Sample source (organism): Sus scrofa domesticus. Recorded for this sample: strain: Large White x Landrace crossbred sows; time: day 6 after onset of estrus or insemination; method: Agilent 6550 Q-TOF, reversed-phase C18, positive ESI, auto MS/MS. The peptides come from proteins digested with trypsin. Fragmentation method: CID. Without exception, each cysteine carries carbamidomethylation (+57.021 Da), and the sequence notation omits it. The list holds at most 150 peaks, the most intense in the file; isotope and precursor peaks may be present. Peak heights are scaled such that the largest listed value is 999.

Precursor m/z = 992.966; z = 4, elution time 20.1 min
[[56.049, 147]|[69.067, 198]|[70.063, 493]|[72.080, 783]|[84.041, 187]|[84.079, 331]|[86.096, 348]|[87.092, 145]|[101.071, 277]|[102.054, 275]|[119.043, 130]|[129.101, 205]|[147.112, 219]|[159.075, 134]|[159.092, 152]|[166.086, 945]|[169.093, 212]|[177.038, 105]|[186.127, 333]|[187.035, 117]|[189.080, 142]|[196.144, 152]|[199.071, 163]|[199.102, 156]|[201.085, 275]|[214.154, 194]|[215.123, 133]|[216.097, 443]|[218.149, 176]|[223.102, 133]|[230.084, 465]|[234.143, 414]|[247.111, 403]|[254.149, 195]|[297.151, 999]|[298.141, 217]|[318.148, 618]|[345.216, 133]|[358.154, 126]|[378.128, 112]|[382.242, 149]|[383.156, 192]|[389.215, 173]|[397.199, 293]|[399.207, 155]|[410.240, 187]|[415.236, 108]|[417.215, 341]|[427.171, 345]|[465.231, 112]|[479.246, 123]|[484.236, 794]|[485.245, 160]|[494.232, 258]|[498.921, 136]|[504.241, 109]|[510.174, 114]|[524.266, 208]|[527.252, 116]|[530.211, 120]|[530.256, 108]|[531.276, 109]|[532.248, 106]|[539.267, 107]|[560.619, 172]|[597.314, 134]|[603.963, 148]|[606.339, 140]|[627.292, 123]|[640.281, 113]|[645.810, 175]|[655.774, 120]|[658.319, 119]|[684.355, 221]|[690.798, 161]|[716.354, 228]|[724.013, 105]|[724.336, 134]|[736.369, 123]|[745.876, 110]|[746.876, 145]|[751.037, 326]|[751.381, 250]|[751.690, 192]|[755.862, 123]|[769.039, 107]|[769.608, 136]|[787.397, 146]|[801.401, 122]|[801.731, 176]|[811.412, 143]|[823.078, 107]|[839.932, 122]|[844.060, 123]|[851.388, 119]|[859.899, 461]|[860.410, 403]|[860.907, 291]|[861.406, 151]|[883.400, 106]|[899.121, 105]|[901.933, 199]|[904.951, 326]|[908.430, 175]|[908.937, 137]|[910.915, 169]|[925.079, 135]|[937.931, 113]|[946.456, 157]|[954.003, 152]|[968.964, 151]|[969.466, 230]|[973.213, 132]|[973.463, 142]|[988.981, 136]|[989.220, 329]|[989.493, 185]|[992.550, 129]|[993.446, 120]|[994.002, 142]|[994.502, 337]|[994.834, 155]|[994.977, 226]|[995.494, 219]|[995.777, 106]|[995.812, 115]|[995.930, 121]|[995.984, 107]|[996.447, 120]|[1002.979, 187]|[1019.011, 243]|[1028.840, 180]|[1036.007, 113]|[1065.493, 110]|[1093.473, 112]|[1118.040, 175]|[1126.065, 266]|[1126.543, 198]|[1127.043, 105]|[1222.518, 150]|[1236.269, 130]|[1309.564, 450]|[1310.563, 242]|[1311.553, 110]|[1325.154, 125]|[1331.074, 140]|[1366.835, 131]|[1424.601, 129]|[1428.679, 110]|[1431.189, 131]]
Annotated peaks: 484.236: y4, 72.080: imm. V, 318.148: b3, 70.063: imm. P, 859.899: y15^2, 1309.564: y11, 234.143: y2, 247.111: b2, 86.096: imm. L/I, 417.215: b4, 397.199: y3, 101.071: imm. Q, 102.054: imm. E, 1126.065: b22^2, 1310.563: y11+i, 969.466: b19^2+i, 716.354: b7, 684.355: y6, 147.112: y1, 298.141: int(PAE), 129.101: y1-18, 254.149: b3-64, 410.240: int(PAQI), 946.456: y8, 399.207: b4-18, 968.964: b19^2, 1222.518: y10, 787.397: b8, 746.876: b15-18^2, 597.314: y5, 839.932: b17^2, 851.388: y15-17^2, 1093.473: y9, 532.248: b5
Peptide call: VM[+15.9949]AVDALASSHPLTTPAEEVNTPAQISEM[+15.9949]FDSISYSK
Probability correct: 90%
PTMs: oxidation on M2 and oxidation on M29; Matched intensity: 32%; Backbone bonds with an ion: 19 of 36; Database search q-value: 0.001